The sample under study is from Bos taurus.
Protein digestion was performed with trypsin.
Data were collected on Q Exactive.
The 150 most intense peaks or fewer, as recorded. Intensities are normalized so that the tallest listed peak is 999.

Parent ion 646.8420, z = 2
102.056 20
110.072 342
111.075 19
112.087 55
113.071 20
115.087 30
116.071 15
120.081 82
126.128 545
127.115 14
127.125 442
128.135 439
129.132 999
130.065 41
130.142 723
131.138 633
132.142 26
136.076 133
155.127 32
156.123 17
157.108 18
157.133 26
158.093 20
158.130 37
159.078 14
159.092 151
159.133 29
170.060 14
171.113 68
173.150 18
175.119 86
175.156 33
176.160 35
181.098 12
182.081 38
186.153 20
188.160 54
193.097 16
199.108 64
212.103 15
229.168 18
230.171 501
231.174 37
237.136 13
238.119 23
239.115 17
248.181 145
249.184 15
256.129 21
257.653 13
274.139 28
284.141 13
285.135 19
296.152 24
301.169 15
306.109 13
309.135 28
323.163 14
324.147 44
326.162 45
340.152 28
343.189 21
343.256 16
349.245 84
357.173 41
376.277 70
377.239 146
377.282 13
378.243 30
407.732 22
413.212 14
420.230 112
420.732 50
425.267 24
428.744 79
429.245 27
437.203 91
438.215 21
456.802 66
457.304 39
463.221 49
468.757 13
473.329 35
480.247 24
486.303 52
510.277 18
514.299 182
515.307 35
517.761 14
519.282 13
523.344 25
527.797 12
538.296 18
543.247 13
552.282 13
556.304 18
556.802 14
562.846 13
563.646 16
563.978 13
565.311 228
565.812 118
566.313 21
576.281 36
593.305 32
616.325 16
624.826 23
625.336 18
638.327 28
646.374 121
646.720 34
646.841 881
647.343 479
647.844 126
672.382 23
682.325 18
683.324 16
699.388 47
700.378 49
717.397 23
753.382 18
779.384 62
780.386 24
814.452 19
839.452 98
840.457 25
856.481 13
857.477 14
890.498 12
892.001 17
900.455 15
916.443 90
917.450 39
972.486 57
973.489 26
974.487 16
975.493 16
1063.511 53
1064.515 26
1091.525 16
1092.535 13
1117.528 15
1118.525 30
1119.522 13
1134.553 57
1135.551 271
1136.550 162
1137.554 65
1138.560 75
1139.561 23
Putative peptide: [+229.1629]-FHWRPTGY, secure, 98%
Precursor mass error: +2.3 ppm; Source protein: Histidine-rich glycoprotein (Fragments) (HRG, P33433); Protein's organism: Bos taurus; Observed mass: 1291.669 Da; Peptide ends: one end was not made by the enzyme; Order not fixed by the main ion series: none
Peak annotations: 182.081 (y1), 340.152 (y3), 437.203 (y4), 593.305 (y5), 779.384 (y6), 916.443 (y7), 377.239 (b1), 514.299 (b2), 700.378 (b3), 856.481 (b4), 428.744 (b4 2+), 527.797 (b6 2+), 556.304 (b7 2+), 576.281 (y5-NH3), 839.452 (b4-NH3), 420.230 (b4-NH3 2+), 468.757 (b5-NH3 2+), 519.282 (b6-NH3 2+), 349.245 (a1), 486.303 (a2), 672.382 (a3), 638.327 (prec-NH3 2+), 646.841 (prec 2+), 238.119 (internal-PTG-H2O), 256.129 (internal-PTG), 480.247 (internal-HWR), 110.072 (Imm-H), 112.087 (Imm-R-NH3), 120.081 (Imm-F), 136.076 (Imm-Y), 159.092 (Imm-W), 230.171 (tag ion), 126.128 (reporter ion), 127.125 (reporter ion), 128.135 (reporter ion), 129.132 (reporter ion), 130.142 (reporter ion), 131.138 (reporter ion), 111.075 (Imm-H iso1), 132.142 (reporter ion iso1), 231.174 (tag ion iso1), 378.243 (b1 iso1), 420.732 (b4-NH3 2+ iso1), 429.245 (b4 2+ iso1), 515.307 (b2 iso1), 556.802 (b7 2+ iso1), 647.343 (prec 2+ iso1), 647.844 (prec 2+ iso2), 780.386 (y6 iso1), 840.457 (b4-NH3 iso1), 857.477 (b4 iso1), 917.450 (y7 iso1)